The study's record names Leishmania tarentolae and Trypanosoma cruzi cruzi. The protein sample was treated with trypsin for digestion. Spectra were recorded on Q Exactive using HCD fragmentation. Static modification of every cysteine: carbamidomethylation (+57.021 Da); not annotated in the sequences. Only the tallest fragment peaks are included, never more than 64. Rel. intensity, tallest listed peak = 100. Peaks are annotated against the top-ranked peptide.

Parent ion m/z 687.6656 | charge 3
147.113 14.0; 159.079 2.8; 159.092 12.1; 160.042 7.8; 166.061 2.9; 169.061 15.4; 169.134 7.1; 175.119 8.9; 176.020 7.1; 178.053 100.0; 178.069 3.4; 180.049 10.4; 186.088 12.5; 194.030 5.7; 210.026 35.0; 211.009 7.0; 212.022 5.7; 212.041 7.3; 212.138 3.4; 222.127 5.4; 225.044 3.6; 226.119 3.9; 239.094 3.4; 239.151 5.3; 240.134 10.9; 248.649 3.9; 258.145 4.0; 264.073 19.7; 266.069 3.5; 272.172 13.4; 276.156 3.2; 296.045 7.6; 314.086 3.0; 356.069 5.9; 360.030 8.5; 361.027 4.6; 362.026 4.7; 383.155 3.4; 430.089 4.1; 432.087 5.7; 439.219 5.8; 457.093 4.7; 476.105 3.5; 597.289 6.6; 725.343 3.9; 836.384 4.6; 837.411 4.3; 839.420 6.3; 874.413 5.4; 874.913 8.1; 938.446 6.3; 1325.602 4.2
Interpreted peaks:
y1 +K	147.113
y2 +E	276.156
y3 +Y	439.219
y5 +GT	597.289
y6 +Q	725.343
y13++	874.413
y14++ +K	938.446
b2 +GQ	186.088
y2-H2O	258.145
y7-NH3	836.384
b2-NH3	169.061
Imm-W	159.092
y13++ iso1	874.913
Shortlist:
1) GQKFFREEWQQGTYEK [highly likely]
Calculated monoisotopic mass: 2059.9752 Da
Share of listed intensity explained: 22%
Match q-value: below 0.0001
Observed mass: 2059.975 Da